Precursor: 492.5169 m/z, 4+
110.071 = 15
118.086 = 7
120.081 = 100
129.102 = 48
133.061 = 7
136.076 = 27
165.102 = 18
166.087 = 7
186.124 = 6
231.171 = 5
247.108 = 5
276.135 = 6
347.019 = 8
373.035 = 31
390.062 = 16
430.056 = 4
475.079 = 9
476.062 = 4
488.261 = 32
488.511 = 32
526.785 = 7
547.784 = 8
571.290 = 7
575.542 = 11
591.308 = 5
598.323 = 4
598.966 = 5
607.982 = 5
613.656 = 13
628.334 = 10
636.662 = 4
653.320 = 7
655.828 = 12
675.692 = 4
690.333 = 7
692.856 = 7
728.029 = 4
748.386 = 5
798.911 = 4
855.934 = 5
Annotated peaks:
120.081 imm(F)
129.102 b2++
488.511 prec-NH3++++ isotope
488.261 prec-NH3++++
613.656 y15+++
655.828 y10++
526.785 y8++
166.087 y1
186.124 b3++
748.386 y12++
591.308 y9++
855.934 y14++
798.911 y13++
Suggested sequence: KKNTGKEEQRARDLFF (prob. 99%)
Mods: none
Chemical formula: C86H139N27O26
Calculated monoisotopic mass: 1966.0385 Da
Mass error: +0.0 ppm
Explained intensity: 53%
Backbone bonds with an ion: 8 of 15
Source protein: Ribonucleoside-diphosphate reductase large subunit (RRM1, P23921)
Protein's organism: Homo sapiens

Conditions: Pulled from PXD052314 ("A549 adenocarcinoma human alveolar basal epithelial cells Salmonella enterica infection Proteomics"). The study's record names Escherichia coli and Homo sapiens. The study asks whether proteasome-derived peptides act as antimicrobial defense peptides and how proteasome composition changes during bacterial infection. A549 lung epithelial cells were infected with Salmonella enterica for 1 or 4 hours in triplicate and analysed by whole-cell shotgun proteomics, peptidomics of proteasome-derived peptides (MAPP) and proteasome pull-down proteomics. Conditions of this sample: strain: A549; material: cells. The spectra come from peptides that were not subjected to protease digestion. Note that the data were acquired on Orbitrap Exploris 480 with HCD fragmentation.